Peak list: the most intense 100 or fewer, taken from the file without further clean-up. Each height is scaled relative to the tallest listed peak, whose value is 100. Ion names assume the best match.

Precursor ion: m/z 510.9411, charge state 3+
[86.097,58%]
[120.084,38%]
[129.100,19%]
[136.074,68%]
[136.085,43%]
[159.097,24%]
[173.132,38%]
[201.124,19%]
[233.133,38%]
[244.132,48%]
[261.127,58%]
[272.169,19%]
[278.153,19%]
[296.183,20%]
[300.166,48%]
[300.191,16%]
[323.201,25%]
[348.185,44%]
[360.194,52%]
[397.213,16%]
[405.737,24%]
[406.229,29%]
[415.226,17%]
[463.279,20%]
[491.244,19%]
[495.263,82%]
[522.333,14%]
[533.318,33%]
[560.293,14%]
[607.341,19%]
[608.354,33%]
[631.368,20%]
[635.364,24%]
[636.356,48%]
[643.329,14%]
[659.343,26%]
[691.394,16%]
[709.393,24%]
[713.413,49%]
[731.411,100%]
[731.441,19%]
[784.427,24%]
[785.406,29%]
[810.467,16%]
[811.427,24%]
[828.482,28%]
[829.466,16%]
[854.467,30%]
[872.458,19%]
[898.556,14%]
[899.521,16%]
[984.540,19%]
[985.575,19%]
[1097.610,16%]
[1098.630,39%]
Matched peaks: y(3) +SNK = 348.185 | y(4) +F = 495.263 | y(5) +L = 608.354 | y(6) +T = 709.393 | y(7) +Y = 872.458 | b(2) +IW = 300.166 | b(4) +PY = 560.293 | b(5) +V = 659.343 | y(2)-NH3 = 244.132 | y(6)-H2O = 691.394 | a(5) = 631.368 | int(PYV) = 360.194 | imm(L/I) = 86.097 | imm(F) = 120.084 | imm(Y) = 136.074
First choice: IWPYVYTLFSNK (secure, 99%)
Mods: none
Matched intensity: 36%
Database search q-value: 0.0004
Protein: Adenylate kinase 4, mitochondrial (AK4, P27144)
Position in protein: 202-213
Order not fixed by the main ion series: I1-W2, P3-Y4, S10-K12

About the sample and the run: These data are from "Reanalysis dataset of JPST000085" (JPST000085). The sample was taken from Homo sapiens. Recorded for this sample: strain: 585A1 induced pluripotent stem cell line; material: cells. Proteins were cut into peptides with trypsin. Tandem mass spectra were obtained on TripleTOF 5600.